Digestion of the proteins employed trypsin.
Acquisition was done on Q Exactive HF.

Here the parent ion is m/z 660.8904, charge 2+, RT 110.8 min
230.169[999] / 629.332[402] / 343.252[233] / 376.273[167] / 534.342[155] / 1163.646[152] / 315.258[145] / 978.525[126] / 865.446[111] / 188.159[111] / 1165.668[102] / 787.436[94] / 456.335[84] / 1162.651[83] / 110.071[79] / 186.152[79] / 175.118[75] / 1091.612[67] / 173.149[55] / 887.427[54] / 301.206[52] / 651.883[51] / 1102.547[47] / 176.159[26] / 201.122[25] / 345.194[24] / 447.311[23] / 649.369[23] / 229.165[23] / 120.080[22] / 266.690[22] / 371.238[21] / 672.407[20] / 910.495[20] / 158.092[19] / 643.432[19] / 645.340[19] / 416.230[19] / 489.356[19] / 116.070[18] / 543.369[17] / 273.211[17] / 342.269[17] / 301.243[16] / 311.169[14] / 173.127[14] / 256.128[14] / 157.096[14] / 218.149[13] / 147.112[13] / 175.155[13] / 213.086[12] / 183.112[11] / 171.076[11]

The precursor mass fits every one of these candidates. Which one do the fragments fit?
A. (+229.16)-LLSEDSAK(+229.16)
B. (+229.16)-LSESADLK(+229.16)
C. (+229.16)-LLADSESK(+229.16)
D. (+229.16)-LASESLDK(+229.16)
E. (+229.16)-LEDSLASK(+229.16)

A; (+229.16)-LLSEDSAK(+229.16). b and y ions matched in the spectrum: 11 for A, 4 for B, 5 for C, 3 for D and 5 for E.

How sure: 99%
Ions assigned: 376.273 is y1+ | 447.311 is y2+ | 534.342 is y3+ | 649.369 is y4+ | 865.446 is y6+ | 978.525 is y7+ | 343.252 is b1+ | 456.335 is b2+ | 543.369 is b3+ | 672.407 is b4+ | 787.436 is b5+ | 315.258 is a1+ | 651.883 is prec-H2O++ | 230.169 is whole tag